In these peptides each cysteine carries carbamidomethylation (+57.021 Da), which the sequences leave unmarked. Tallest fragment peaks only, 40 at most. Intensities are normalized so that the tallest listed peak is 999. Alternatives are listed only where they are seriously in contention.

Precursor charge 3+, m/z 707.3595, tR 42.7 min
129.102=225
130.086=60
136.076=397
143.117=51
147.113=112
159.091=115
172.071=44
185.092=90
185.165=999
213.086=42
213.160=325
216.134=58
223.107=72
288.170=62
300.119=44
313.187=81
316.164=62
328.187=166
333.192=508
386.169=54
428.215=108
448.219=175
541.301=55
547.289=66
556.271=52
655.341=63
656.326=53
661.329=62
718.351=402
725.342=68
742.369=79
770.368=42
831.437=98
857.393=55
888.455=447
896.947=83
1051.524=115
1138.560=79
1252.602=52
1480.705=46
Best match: IVDPSKDLNSYGLGNVDWK
Confidence in the match: 0.99
Modified residues: none | Mass error: -0.9 ppm | Bonds covered: 14 of 18 | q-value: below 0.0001
What each peak is:
129.10	y1-H2O
130.09	y1-NH3
136.08	imm Y
147.11	y1
159.09	imm W
172.07	internal GN
185.09	internal PS
185.17	a2
213.09	internal DP
213.16	b2
216.13	internal SK
300.12	internal DPS
313.19	internal PSK
316.16	y2-NH3
328.19	b3
333.19	y2
386.17	internal GNVD
428.22	internal DPSK
448.22	y3
541.30	internal PSKDL
547.29	y4
655.34	internal PSKDLN
661.33	y5
718.35	y6
831.44	y7
888.46	y8
896.95	y16++
1051.52	y9
1138.56	y10
1252.60	y11
1480.71	y13

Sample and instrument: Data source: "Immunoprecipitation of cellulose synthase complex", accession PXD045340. The origin of the sample is Arabidopsis thaliana. Proteins were digested with trypsin. Run on Q Exactive, fragmented with HCD.